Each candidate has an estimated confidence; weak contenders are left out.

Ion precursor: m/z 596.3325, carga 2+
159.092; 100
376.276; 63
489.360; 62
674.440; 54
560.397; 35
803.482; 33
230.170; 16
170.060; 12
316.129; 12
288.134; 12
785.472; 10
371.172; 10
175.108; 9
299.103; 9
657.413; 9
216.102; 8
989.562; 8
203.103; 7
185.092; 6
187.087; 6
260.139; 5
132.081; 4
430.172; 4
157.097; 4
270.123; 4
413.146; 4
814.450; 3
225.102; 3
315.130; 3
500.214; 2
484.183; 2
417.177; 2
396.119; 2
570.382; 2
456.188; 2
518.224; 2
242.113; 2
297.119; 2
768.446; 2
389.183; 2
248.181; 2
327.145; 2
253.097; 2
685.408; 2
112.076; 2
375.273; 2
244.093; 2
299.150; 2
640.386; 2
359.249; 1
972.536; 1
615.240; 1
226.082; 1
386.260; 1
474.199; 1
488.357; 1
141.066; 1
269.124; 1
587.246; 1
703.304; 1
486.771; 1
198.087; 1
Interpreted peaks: 159.092 -> immonium W, 175.108 -> a2, 185.092 -> b2-H2O, 203.103 -> b2, 226.082 -> internal EN-H2O, 230.170 -> whole tag, 244.093 -> internal EN, 260.139 -> internal TW-CO, 270.123 -> internal TW-H2O, 288.134 -> internal TW, 297.119 -> internal ENA-H2O, 315.130 -> internal ENA, 316.129 -> internal WE, 359.249 -> y1-NH3, 371.172 -> b3-H2O, 376.276 -> y1, 389.183 -> b3, 417.177 -> internal TWE, 430.172 -> internal WEN, 486.771 -> y6-NH3 2+, 489.360 -> y2, 500.214 -> b4-H2O, 518.224 -> b4, 560.397 -> y3, 615.240 -> b5-NH3, 657.413 -> y4-NH3, 674.440 -> y4, 703.304 -> b6, 785.472 -> y5-H2O, 803.482 -> y5, 972.536 -> y6-NH3, 989.562 -> y6
Leading candidate: TTWENALK[TMT6plex] - 0.99
Elemental formula: C51[13C]4H87N12[15N]O16
Share of listed intensity explained: 85%
Bond coverage: 6 of 7
Precursor neutral mass: 1190.650 Da
Order not fixed by the main ion series: none

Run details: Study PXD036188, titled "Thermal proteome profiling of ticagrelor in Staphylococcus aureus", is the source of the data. Taxonomy: Staphylococcus aureus. Experimental condition: tmt mix: ticagrelor doses and temperatures (2D thermal proteome profiling). Enzymatic digestion was performed using trypsin. These spectra were measured on Q Exactive.